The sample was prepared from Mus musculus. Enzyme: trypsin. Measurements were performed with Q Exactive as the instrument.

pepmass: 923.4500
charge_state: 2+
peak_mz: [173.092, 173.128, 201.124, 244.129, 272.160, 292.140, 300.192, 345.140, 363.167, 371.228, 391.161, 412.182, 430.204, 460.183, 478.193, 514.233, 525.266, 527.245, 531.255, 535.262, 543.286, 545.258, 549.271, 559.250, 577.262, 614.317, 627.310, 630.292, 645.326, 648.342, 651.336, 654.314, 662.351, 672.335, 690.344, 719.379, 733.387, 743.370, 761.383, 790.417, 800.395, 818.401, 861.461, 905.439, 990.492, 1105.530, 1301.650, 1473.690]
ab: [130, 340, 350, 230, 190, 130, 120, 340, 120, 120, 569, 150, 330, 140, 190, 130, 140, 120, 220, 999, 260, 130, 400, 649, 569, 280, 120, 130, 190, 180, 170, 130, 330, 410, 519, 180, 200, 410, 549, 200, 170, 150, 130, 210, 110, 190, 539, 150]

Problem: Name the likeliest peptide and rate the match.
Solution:
1) TVATGDPVDEAAALPGHPQ, confident, 99%

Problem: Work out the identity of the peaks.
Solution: a2 at 173.128; b2 at 201.124; y2 at 244.129; b3 at 272.160; internal-PGH at 292.140; internal-ATGD at 345.140; b6-H2O at 527.245; y5 at 535.262; b6 at 545.258; y6 at 648.342; y13++ at 651.336; y7 at 719.379; y8 at 790.417; y9 at 861.461; y10 at 990.492; y11 at 1105.530; y13 at 1301.650; y15 at 1473.690